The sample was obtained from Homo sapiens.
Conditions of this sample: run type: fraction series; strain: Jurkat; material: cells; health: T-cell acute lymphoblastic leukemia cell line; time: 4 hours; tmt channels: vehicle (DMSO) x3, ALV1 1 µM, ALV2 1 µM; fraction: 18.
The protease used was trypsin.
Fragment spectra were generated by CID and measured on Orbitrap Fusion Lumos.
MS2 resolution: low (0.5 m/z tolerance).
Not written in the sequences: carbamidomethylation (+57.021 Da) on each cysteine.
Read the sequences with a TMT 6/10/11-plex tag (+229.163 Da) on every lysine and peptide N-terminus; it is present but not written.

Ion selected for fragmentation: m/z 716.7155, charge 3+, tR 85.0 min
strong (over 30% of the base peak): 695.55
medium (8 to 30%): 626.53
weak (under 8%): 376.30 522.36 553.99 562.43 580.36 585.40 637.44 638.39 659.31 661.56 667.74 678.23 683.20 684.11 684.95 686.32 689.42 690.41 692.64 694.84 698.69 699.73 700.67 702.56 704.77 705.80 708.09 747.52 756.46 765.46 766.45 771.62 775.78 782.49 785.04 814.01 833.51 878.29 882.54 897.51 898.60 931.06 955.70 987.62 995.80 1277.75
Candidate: YEIM(ox)DGAPVRGESIPIR
Probability correct: 99%
Not ruled out: nothing close
PTMs: oxidation on M4
Chemical formula: C91[13C]4H155N24[15N]O29S
Theoretical neutral mass: 2147.1248 Da
Mass error: -0.1 ppm
Intensity explained: 24%
Bond coverage: 6 of 16
Protein match: Vacuolar protein sorting-associated protein 26B (VPS26B, Q4G0F5)
Neutral mass: 2147.125 Da
Order taken from the database: E2-M4, G6-R10, G11-I14, P15-I16
Peak labels: y12++ (626.53), y13++ (684.11), b10++ (689.42), y16++ (878.29), b14++ (882.54), b5+ (897.51), b5+ M+1 (898.60), b16++ (987.62)